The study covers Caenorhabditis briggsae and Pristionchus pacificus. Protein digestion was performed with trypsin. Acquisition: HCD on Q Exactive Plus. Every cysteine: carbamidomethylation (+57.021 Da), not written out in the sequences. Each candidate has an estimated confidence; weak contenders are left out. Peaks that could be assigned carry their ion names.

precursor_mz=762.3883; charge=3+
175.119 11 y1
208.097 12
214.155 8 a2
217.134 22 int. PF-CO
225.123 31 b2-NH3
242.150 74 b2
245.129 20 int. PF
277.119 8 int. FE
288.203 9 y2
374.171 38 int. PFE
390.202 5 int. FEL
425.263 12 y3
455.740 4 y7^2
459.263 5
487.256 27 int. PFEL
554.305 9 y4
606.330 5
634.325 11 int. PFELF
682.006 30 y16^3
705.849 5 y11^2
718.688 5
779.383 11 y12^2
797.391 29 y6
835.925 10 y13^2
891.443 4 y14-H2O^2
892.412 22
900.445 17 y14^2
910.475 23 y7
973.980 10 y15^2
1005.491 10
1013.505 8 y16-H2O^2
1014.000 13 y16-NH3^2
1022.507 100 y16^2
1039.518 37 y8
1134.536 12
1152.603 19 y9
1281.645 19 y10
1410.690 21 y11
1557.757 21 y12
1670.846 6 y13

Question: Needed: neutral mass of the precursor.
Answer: The m/z less the proton mass (1.00728), all multiplied by 3, is 2284.143 Da.

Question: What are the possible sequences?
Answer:
1) IQPFELFEEIELNEEHLR, probability 99%